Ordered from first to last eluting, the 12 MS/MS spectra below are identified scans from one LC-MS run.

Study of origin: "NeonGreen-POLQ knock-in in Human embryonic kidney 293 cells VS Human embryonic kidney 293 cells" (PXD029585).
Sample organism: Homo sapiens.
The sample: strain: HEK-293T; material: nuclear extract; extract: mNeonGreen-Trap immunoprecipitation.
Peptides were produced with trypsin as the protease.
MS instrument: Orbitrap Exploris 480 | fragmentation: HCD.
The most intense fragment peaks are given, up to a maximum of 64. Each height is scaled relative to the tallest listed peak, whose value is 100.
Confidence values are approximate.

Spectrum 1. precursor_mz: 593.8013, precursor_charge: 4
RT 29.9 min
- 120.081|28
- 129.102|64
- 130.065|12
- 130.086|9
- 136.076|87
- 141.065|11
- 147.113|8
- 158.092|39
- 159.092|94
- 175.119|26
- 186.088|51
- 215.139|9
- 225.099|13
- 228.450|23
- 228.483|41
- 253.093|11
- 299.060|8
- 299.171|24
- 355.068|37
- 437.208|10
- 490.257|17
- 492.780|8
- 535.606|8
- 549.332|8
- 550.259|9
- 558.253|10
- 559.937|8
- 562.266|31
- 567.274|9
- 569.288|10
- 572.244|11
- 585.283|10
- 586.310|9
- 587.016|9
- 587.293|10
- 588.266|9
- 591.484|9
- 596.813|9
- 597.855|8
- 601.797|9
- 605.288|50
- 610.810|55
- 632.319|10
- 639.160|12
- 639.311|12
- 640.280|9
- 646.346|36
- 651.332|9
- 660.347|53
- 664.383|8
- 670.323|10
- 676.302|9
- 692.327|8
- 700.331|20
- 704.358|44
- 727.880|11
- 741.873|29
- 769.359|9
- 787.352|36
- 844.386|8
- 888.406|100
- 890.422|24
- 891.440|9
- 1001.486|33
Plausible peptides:
#1 LRHKEPGSGSGGGVYWVDSQQK (confidence 0.90)
Molecular formula: C103H158N32O33
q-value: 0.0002
Order not fixed by the main ion series: L1-E5, P6-G13, S19-Q21
Ions assigned:
m/z 129.102: y1-H2O
m/z 130.086: y1-NH3
m/z 136.076: imm. Y
m/z 147.113: y1
m/z 159.092: imm. W
m/z 437.208: y7-NH3²⁺
m/z 490.257: y4
m/z 588.266: y5-NH3
m/z 601.797: b13-H2O²⁺
m/z 605.288: y5
m/z 610.810: b13²⁺
m/z 651.332: b14-H2O²⁺
m/z 660.347: b14²⁺
m/z 664.383: b5
m/z 704.358: y6
m/z 741.873: b15²⁺
m/z 769.359: y15-NH3²⁺
m/z 890.422: y7

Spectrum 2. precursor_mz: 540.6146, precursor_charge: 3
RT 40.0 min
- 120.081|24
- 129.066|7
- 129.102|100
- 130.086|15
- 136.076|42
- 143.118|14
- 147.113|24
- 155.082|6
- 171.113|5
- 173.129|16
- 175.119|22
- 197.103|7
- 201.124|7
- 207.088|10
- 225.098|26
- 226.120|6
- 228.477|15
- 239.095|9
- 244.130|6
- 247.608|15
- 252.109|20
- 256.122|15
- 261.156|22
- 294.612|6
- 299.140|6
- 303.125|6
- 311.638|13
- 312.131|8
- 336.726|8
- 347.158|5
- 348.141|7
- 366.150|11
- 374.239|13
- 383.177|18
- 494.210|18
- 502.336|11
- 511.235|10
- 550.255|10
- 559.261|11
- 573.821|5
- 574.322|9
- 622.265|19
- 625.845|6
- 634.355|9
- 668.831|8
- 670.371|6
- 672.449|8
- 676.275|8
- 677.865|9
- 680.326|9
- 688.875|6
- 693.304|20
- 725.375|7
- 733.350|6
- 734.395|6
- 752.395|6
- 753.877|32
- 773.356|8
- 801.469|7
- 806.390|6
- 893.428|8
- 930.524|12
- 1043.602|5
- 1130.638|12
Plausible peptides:
#1 IGLYRHFDETVNR (confidence 0.90)
Molecular formula: C72H110N22O21
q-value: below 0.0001
Order not fixed by the main ion series: Y4-F7, D8-N12
Ions assigned:
m/z 120.081: imm. F
m/z 136.076: imm. Y
m/z 143.118: a2
m/z 171.113: b2
m/z 175.119: y1
m/z 668.831: y10²⁺
m/z 725.375: y11²⁺
m/z 733.350: y6
m/z 753.877: y12²⁺

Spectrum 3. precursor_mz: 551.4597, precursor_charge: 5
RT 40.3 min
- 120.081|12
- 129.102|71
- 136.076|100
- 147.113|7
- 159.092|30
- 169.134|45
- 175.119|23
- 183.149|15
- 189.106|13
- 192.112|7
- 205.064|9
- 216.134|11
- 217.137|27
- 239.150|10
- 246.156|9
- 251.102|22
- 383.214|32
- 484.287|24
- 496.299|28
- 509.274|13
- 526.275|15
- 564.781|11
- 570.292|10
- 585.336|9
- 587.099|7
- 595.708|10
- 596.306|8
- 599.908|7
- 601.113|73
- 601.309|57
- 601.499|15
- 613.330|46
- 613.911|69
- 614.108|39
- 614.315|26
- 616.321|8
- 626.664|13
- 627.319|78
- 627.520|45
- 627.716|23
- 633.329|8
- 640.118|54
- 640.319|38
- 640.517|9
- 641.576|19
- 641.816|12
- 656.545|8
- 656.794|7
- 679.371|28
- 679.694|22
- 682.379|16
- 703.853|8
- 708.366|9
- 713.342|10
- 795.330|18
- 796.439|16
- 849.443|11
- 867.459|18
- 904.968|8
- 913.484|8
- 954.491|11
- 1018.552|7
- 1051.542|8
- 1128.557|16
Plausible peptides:
#1 ICEGSEDKERPDQTNPSANWLHAR (confidence 0.90)
Molecular formula: C114H177N37O41S
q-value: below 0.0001
Order not fixed by the main ion series: I1-N15, A18-N19
Ions assigned:
m/z 159.092: imm. W
m/z 175.119: y1
m/z 189.106: a2
m/z 192.112: y3²⁺
m/z 246.156: y2
m/z 383.214: y3
m/z 496.299: y4
m/z 526.275: y9²⁺
m/z 682.379: y5
m/z 867.459: y7
m/z 954.491: y8
m/z 1051.542: y9

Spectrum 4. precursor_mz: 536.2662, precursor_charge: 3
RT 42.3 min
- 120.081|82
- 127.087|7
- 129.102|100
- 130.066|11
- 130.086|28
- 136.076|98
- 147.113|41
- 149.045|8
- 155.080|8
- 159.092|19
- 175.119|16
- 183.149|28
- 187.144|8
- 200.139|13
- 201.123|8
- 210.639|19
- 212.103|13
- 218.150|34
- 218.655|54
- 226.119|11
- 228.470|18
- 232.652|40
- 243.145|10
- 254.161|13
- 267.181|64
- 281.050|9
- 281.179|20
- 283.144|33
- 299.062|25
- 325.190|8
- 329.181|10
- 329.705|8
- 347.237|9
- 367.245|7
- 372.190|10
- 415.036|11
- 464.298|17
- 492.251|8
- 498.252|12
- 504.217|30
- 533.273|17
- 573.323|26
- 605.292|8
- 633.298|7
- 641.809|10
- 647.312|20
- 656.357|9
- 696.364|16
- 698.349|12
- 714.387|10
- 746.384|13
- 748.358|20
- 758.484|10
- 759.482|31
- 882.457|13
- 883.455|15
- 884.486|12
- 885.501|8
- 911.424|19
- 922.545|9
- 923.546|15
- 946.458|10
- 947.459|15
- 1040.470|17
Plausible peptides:
#1 GGPLNKEYTNWEAK (confidence 0.99)
Molecular formula: C72H107N19O23
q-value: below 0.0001
Order not fixed by the main ion series: N5-K6, W11-E12
Ions assigned:
m/z 129.102: y1-H2O
m/z 130.086: y1-NH3
m/z 136.076: imm. Y
m/z 147.113: y1
m/z 159.092: imm. W
m/z 200.139: y2-H2O
m/z 201.123: y2-NH3
m/z 212.103: b3
m/z 218.150: y2
m/z 325.190: b4
m/z 329.181: y3-H2O
m/z 372.190: int(NKE)
m/z 498.252: y12³⁺
m/z 533.273: y4
m/z 633.298: y10-NH3²⁺
m/z 641.809: y10²⁺
m/z 647.312: y5
m/z 696.364: b7
m/z 698.349: y11²⁺
m/z 748.358: y6
m/z 911.424: y7
m/z 1040.470: y8
Further peaks fit a co-eluting peptide: LPRPPPPEM[Oxidation]PESLK (3+), giving b3 367.245, b4 464.298, y5 573.323, y8 946.458

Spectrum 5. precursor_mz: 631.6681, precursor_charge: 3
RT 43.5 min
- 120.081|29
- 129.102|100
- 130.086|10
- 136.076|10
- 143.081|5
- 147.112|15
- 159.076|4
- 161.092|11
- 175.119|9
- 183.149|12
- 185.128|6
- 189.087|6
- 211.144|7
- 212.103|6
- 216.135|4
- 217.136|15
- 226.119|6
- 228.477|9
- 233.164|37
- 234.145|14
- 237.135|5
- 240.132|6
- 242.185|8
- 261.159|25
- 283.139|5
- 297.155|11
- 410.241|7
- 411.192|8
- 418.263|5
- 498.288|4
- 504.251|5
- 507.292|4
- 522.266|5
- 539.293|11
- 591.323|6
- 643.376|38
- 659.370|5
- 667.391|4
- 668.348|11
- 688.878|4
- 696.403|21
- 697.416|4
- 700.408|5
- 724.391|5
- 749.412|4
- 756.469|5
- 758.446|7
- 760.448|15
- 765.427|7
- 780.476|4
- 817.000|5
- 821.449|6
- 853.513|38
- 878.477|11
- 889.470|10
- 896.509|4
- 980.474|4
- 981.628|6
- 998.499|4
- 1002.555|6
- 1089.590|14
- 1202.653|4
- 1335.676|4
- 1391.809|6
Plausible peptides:
#1 MLNAKPEDVHVQSPLSK (confidence 0.90)
Molecular formula: C82H137N23O26S
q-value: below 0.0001
Order not fixed by the main ion series: M1-K5, P6-V9, Q12-L15
Ions assigned:
m/z 129.102: y1-H2O
m/z 130.086: y1-NH3
m/z 147.112: y1
m/z 216.135: y2-H2O
m/z 217.136: a2
m/z 234.145: y2
m/z 659.370: y6
m/z 668.348: y12²⁺
m/z 758.446: y7
m/z 878.477: y8-NH3
m/z 980.474: b9-H2O
m/z 998.499: b9
m/z 1335.676: y12

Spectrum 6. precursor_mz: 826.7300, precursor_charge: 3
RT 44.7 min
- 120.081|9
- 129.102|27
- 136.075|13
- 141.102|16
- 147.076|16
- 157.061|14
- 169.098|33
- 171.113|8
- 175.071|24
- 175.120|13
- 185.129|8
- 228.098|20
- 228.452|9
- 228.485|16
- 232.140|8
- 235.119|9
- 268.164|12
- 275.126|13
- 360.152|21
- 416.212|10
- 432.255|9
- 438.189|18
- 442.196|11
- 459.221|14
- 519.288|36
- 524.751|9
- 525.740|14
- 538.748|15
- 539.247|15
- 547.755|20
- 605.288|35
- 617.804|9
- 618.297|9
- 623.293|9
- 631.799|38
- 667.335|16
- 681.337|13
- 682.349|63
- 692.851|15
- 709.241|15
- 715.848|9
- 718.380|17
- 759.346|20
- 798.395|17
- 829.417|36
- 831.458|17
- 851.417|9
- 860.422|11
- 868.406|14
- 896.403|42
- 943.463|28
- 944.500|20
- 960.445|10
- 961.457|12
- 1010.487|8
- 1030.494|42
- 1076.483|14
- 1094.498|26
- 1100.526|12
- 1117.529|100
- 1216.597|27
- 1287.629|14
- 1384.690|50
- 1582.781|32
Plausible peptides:
#1 SSANVYHHPTPAVSSNFYSTVGR (confidence 0.99)
Molecular formula: C109H160N32O35
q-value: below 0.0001
Order not fixed by the main ion series: A3-N4, Y6-H7, P9-T10, T20-V21
Ions assigned:
m/z 120.081: imm. F
m/z 136.075: imm. Y
m/z 141.102: int(PA-CO)
m/z 147.076: a2
m/z 157.061: b2-H2O
m/z 169.098: int(PA)
m/z 171.113: int(AV)
m/z 175.071: b2
m/z 175.120: y1
m/z 228.098: b3-H2O
m/z 232.140: y2
m/z 235.119: int(HP)
m/z 268.164: int(PAV)
m/z 275.126: int(HH)
m/z 360.152: b4
m/z 432.255: y4
m/z 438.189: int(YHH)
m/z 442.196: b5-NH3
m/z 459.221: b5
m/z 519.288: y5
m/z 538.748: b10-H2O²⁺
m/z 539.247: b10-NH3²⁺
m/z 547.755: b10²⁺
m/z 623.293: b12-NH3²⁺
m/z 631.799: b12²⁺
m/z 681.337: b13²⁺
m/z 682.349: y6
m/z 692.851: y13²⁺
m/z 715.848: b14-H2O²⁺
m/z 759.346: b7
m/z 829.417: y7
m/z 851.417: y16-H2O²⁺
m/z 860.422: y16²⁺
m/z 868.406: a8
m/z 896.403: b8
m/z 943.463: y8
m/z 1010.487: y18²⁺
m/z 1030.494: y9
m/z 1076.483: b10-H2O
m/z 1094.498: b10
m/z 1117.529: y10
m/z 1216.597: y11
m/z 1287.629: y12
m/z 1384.690: y13
m/z 1582.781: y15

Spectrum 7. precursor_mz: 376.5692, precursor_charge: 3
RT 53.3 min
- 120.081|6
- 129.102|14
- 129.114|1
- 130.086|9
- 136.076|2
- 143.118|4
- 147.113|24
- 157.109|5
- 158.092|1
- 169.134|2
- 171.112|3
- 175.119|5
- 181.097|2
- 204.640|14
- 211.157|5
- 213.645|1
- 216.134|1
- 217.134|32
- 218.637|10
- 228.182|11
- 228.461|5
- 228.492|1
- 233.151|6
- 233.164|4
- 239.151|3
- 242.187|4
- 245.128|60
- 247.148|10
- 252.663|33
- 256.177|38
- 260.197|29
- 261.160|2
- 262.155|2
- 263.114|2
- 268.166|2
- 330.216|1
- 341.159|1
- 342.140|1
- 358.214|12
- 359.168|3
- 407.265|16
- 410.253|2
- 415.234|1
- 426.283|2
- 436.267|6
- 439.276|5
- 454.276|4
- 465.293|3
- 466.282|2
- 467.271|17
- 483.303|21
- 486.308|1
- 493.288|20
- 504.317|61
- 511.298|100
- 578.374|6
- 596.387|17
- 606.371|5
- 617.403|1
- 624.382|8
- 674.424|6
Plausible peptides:
#1 RVPTGLPFIK (confidence 0.99)
Molecular formula: C54H90N14O12
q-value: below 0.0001
Order not fixed by the main ion series: R1-V2, P3-T4
Ions assigned:
m/z 120.081: b2-NH3²⁺
m/z 129.102: y1-H2O
m/z 129.114: a1
m/z 130.086: y1-NH3
m/z 143.118: int(GL-CO)
m/z 147.113: y1
m/z 171.112: int(GL)
m/z 217.134: int(PF-CO)
m/z 218.637: b4-H2O²⁺
m/z 228.182: a2
m/z 233.164: int(FI-CO)
m/z 239.151: b2-NH3
m/z 242.187: y2-H2O
m/z 245.128: int(PF)
m/z 247.148: b5-H2O²⁺
m/z 252.663: y4²⁺
m/z 256.177: b2
m/z 260.197: y2
m/z 261.160: int(FI)
m/z 268.166: int(GLP)
m/z 358.214: int(LPF)
m/z 407.265: y3
m/z 415.234: int(GLPF)
m/z 426.283: a4
m/z 436.267: b4-H2O
m/z 454.276: b4
m/z 483.303: a5
m/z 486.308: y4-H2O
m/z 493.288: b5-H2O
m/z 504.317: y4
m/z 511.298: b5
m/z 596.387: a6
m/z 606.371: b6-H2O
m/z 617.403: y5
m/z 624.382: b6
m/z 674.424: y6

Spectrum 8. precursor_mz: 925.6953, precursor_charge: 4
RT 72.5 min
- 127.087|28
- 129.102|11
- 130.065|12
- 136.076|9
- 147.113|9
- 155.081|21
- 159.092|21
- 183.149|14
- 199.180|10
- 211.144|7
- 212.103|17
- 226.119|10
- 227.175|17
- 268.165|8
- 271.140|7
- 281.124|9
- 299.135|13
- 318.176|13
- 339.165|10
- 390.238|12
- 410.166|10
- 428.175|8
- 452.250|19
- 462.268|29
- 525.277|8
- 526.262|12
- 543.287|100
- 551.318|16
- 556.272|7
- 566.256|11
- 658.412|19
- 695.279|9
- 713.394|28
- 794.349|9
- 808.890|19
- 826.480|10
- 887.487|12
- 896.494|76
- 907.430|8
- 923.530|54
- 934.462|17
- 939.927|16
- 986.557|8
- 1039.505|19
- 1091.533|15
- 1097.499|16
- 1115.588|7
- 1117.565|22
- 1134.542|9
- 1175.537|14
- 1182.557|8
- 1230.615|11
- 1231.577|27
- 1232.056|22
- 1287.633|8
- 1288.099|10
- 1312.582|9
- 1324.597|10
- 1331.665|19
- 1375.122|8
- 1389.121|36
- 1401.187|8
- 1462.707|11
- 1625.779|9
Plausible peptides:
#1 GPGSEGVWEPGSWPERPRGDAGAEWEPLGIPQGNK (confidence 0.90)
Molecular formula: C164H239N47O52
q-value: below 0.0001
Order not fixed by the main ion series: G1-P2, G6-V7, W8-E9, P10-W25, G29-I30, P31-Q32, G33-N34
Ions assigned:
m/z 127.087: a2
m/z 129.102: y1-H2O
m/z 147.113: y1
m/z 155.081: b2
m/z 159.092: imm. W
m/z 183.149: int(PL-CO)
m/z 211.144: int(PL)
m/z 212.103: b3
m/z 226.119: int(PQ)
m/z 268.165: int(PLG)
m/z 271.140: a4
m/z 281.124: b4-H2O
m/z 299.135: b4
m/z 318.176: y3
m/z 410.166: b5-H2O
m/z 428.175: b5
m/z 462.268: y9²⁺
m/z 526.262: y5-NH3
m/z 543.287: y5
m/z 566.256: b7-H2O
m/z 713.394: y7
m/z 826.480: y8
m/z 923.530: y9
m/z 934.462: y26³⁺
m/z 1039.505: y28³⁺
m/z 1091.533: y30³⁺
m/z 1134.542: y31³⁺
m/z 1182.557: y33³⁺
m/z 1324.597: b25²⁺
m/z 1389.121: b26²⁺
m/z 1401.187: y26²⁺
Further peaks fit a co-eluting peptide: ILYMTDEVNDPSLTIK (2+), giving b2 227.175, b3 390.238, y6 658.412, y8 887.487, y9 986.557, y10 1115.588, y11 1230.615, y12 1331.665, y13 1462.707, y14 1625.779

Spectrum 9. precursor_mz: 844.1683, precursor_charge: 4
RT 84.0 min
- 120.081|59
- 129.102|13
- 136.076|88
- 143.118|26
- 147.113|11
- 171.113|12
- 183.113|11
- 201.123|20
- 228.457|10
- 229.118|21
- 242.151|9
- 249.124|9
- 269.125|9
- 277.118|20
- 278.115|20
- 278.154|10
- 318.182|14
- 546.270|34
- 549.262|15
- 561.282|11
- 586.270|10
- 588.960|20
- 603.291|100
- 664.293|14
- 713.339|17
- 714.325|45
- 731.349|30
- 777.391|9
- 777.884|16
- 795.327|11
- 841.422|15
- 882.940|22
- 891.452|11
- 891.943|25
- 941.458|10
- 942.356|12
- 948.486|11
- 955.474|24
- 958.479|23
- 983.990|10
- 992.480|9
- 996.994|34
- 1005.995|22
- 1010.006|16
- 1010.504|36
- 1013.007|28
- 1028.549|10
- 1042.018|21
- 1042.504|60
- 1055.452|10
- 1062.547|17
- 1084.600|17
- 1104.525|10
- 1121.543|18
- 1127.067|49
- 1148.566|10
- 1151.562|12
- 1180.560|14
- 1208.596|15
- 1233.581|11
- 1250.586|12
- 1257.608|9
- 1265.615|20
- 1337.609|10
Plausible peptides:
#1 LDPLESSRDFLSHGLNQTLEYNLQGPGNMK (confidence 0.90)
Molecular formula: C146H229N41O49S
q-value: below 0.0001
Order not fixed by the main ion series: L1-D2, P3-G14, L15-N16, P26-N28
Ions assigned:
m/z 120.081: imm. F
m/z 129.102: y1-H2O
m/z 136.076: imm. Y
m/z 147.113: y1
m/z 201.123: a2
m/z 229.118: b2
m/z 242.151: int(LQ)
m/z 269.125: int(PGN)
m/z 278.115: int(YN)
m/z 278.154: y2
m/z 546.270: y5
m/z 561.282: y10²⁺
m/z 586.270: y6-NH3
m/z 603.291: y6
m/z 714.325: y7-NH3
m/z 731.349: y7
m/z 777.884: b14²⁺
m/z 882.940: b16-NH3²⁺
m/z 891.452: b16²⁺
m/z 941.458: y9-NH3
m/z 955.474: b17²⁺
m/z 958.479: y9
m/z 996.994: b18-H2O²⁺
m/z 1005.995: b18²⁺
m/z 1042.018: y19-H2O²⁺
m/z 1042.504: y19-NH3²⁺
m/z 1062.547: b19²⁺
m/z 1104.525: y10-NH3
m/z 1121.543: y10
m/z 1127.067: b20²⁺
m/z 1208.596: b21²⁺
m/z 1250.586: y11
m/z 1265.615: b22²⁺
Further peaks fit a co-eluting peptide: GIFEPFGRIESIQLM[Oxidation]MDSETGR (3+), giving b2 171.113, b3 318.182, y5 549.262, y6 664.293, y7 795.327, y9 1055.452

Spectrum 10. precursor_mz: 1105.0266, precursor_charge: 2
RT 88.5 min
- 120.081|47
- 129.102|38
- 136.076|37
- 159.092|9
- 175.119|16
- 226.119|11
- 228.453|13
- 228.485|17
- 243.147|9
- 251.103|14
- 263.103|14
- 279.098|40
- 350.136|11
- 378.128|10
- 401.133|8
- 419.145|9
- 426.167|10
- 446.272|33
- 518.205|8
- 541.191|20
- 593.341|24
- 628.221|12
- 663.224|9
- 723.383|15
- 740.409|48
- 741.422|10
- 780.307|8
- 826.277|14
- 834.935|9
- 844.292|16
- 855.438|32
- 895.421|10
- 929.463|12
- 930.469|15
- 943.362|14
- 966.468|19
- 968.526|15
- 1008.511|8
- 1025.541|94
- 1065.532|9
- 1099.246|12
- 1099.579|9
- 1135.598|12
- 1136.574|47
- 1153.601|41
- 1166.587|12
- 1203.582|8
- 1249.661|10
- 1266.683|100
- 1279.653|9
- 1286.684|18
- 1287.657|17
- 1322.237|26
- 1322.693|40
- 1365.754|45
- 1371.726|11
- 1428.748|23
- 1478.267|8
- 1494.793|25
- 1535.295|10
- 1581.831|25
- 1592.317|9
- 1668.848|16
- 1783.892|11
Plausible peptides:
#1 YDFDSSEVLQGLDFFGNKK (confidence 0.99)
Molecular formula: C101H145N23O33
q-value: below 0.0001
Order not fixed by the main ion series: Y1-D2, G16-K19
Ions assigned:
m/z 120.081: imm. F
m/z 129.102: y1-H2O
m/z 136.076: imm. Y
m/z 243.147: int(NK)
m/z 251.103: a2
m/z 263.103: int(DF)
m/z 279.098: b2
m/z 350.136: int(FDS)
m/z 378.128: int(DFD)
m/z 426.167: b3
m/z 446.272: y4
m/z 541.191: b4
m/z 593.341: y5
m/z 628.221: b5
m/z 723.383: y6-NH3
m/z 740.409: y6
m/z 834.935: y15²⁺
m/z 844.292: b7
m/z 855.438: y7
m/z 943.362: b8
m/z 968.526: y8
m/z 1008.511: y9-NH3
m/z 1025.541: y9
m/z 1135.598: y10-H2O
m/z 1136.574: y10-NH3
m/z 1153.601: y10
m/z 1249.661: y11-NH3
m/z 1266.683: y11
m/z 1365.754: y12
m/z 1494.793: y13
m/z 1581.831: y14
m/z 1668.848: y15
m/z 1783.892: y16

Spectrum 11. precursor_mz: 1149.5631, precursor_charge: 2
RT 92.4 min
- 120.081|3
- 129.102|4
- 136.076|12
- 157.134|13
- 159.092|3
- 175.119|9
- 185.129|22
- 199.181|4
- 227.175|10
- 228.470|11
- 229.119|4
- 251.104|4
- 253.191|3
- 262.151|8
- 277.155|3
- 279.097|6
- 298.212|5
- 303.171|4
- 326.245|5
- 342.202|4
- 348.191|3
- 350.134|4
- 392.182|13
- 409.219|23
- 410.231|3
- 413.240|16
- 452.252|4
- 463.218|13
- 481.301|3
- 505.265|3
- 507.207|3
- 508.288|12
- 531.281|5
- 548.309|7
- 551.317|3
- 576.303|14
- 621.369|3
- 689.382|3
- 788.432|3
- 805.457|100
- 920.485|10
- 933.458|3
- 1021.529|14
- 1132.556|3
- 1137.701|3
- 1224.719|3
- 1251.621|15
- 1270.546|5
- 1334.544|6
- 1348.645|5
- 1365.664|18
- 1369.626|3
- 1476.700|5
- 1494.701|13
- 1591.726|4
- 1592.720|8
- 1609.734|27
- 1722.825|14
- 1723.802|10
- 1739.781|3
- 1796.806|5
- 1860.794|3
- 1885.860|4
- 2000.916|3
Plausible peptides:
#1 ALLDYLDENTETDPSLVFSR (confidence 0.99)
Molecular formula: C101H156N24O37
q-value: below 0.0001
Order not fixed by the main ion series: A1-L2, T10-E11, P14-S15
Ions assigned:
m/z 120.081: imm. F
m/z 136.076: imm. Y
m/z 157.134: a2
m/z 175.119: y1
m/z 185.129: b2
m/z 199.181: int(LL-CO)
m/z 227.175: int(LL)
m/z 229.119: int(LD)
m/z 251.104: int(DY-CO)
m/z 262.151: y2
m/z 277.155: int(YL)
m/z 279.097: int(DY)
m/z 298.212: b3
m/z 342.202: int(LLD)
m/z 392.182: int(LDY)
m/z 409.219: y3
m/z 413.240: b4
m/z 505.265: int(LLDY)
m/z 507.207: int(DYLD)
m/z 508.288: y4
m/z 548.309: a5
m/z 576.303: b5
m/z 621.369: y5
m/z 689.382: b6
m/z 788.432: y7-NH3
m/z 805.457: y7
m/z 920.485: y8
m/z 933.458: b8
m/z 1021.529: y9
m/z 1132.556: y10-H2O
m/z 1251.621: y11
m/z 1348.645: y12-NH3
m/z 1365.664: y12
m/z 1476.700: y13-H2O
m/z 1494.701: y13
m/z 1591.726: y14-H2O
m/z 1592.720: y14-NH3
m/z 1609.734: y14
m/z 1722.825: y15
m/z 2000.916: y17

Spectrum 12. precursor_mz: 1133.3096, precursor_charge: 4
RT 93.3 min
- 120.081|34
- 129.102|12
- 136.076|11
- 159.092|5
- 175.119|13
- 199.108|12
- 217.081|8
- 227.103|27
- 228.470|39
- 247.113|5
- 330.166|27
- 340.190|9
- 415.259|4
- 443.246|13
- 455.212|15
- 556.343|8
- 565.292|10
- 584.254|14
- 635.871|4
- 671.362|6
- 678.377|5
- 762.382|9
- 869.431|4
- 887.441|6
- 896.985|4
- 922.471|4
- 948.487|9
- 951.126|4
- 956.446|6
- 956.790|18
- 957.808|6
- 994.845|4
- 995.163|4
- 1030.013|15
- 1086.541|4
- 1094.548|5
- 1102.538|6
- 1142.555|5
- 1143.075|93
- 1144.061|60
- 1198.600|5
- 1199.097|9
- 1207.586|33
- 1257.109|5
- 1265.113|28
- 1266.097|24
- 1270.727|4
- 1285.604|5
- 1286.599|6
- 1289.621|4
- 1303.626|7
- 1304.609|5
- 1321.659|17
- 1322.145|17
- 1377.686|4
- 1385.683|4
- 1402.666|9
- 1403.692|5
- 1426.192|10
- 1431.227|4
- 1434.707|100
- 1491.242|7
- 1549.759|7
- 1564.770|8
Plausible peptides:
#1 TDLLLDSESQGSGVFLPELDEPEYCNAQNTALWELHALRR (confidence 0.90)
Molecular formula: C198H305N53O67S
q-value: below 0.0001
Order not fixed by the main ion series: T1-D2, S7-E8, S9-Q10, G11-G13, P17-E18, N26-R39
Ions assigned:
m/z 120.081: imm. F
m/z 136.076: imm. Y
m/z 159.092: imm. W
m/z 175.119: y1
m/z 199.108: int(PE-CO)
m/z 217.081: b2
m/z 227.103: int(PE)
m/z 330.166: b3
m/z 340.190: int(LPE)
m/z 415.259: a4
m/z 443.246: b4
m/z 455.212: int(PELD)
m/z 556.343: b5
m/z 584.254: int(PELDE)
m/z 671.362: b6
m/z 762.382: y19³⁺
m/z 869.431: b8-H2O
m/z 887.441: b8
m/z 896.985: y15²⁺
m/z 948.487: y16²⁺
m/z 956.446: b9-H2O
m/z 956.790: y24³⁺
m/z 1030.013: y17²⁺
m/z 1094.548: y18²⁺
m/z 1102.538: b10
m/z 1143.075: y19²⁺
m/z 1198.600: y20-H2O²⁺
m/z 1199.097: y20-NH3²⁺
m/z 1207.586: y20²⁺
m/z 1265.113: y21²⁺
m/z 1285.604: b13-H2O
m/z 1286.599: b13-NH3
m/z 1303.626: b13
m/z 1321.659: y22²⁺
m/z 1402.666: b14
m/z 1426.192: y24-NH3²⁺
m/z 1434.707: y24²⁺
m/z 1491.242: y25²⁺
m/z 1549.759: b15
m/z 1564.770: y26²⁺